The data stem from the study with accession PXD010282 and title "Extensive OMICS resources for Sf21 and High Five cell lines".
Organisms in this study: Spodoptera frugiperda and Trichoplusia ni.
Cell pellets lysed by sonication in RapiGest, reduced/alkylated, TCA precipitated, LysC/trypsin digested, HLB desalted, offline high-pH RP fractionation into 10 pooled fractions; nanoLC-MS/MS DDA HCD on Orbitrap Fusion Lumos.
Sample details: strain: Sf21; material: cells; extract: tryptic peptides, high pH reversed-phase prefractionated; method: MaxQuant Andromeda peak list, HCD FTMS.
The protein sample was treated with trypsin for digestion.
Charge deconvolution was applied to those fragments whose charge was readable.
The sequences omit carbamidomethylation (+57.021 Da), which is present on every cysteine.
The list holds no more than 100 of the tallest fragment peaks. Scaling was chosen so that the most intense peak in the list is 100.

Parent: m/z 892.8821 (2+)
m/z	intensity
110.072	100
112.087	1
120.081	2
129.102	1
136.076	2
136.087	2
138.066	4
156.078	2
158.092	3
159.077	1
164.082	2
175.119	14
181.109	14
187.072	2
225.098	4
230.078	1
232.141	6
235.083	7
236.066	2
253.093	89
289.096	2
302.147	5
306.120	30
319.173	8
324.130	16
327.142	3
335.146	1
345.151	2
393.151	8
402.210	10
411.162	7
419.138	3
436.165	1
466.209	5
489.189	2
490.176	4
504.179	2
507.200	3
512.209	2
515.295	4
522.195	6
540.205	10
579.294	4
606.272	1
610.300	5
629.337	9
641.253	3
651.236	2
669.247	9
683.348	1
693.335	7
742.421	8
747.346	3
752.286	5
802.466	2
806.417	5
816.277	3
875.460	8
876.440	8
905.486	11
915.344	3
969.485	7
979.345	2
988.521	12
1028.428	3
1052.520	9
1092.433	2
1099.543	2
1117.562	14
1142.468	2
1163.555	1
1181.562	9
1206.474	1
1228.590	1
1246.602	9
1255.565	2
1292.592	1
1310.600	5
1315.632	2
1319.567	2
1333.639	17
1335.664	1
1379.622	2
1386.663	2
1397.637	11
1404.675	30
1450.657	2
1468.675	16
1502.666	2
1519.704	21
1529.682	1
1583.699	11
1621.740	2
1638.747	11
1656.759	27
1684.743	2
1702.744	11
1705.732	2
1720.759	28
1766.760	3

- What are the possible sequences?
  HDASEEM[Oxidation]YLNIM[Oxidation]SGR
Posterior probability: 0.99

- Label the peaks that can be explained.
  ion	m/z
y_1	175.12
y_2	232.14
y_3	319.17
y_4	466.21
y_5	579.29
y_6	693.34
y_7	806.42
y_8	969.49
b_2	253.09
b_3	324.13
b_4	411.16
b_5	540.21
b_6	669.25
b_7	816.28
b_8	979.35
b_8++	490.18
b_9	1092.43
b_10	1206.47
b_11	1319.57
y_1-NH3	158.09
y_3-NH3	302.15
y_4-CH4SO	402.21
y_5-CH4SO	515.30
y_6-CH4SO	629.34
y_7-CH4SO	742.42
y_8-CH4SO	905.49
y_9-CH4SO	1052.52
y_10-CH4SO	1181.56
y_11-CH4SO	1310.60
y_12-CH4SO	1397.64
y_13-CH4SO	1468.68
y_14-CH4SO	1583.70
b_2-H2O	235.08
b_3-H2O	306.12
b_4-H2O	393.15
b_5-H2O	522.20
b_6-H2O	651.24
b_7-CH4SO	752.29
b_8-CH4SO	915.34
b_9-CH4SO	1028.43
b_10-CH4SO	1142.47
b_11-CH4SO	1255.57
a_2	225.10
a_5	512.21
a_6	641.25
internal AS	159.08
internal DA	187.07
Imm-H	110.07
Imm-R-NH3	112.09
Imm-Y	136.08

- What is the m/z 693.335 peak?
  At m/z 693.335: y_6, corresponding to the last 6 residues (NIMSGR), charge 1+.

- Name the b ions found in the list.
  b2, b3, b4, b5, b6, b7, b8, b9, b10 and b11.

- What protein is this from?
  ATP-citrate synthase (LOC118278502, A0A9R0F5G6, Spodoptera frugiperda), residues 112 to 126 (not unique: other genes encoding it, 3).

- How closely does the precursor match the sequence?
  With a calculated m/z of 892.8825, the error comes to -0.5 ppm.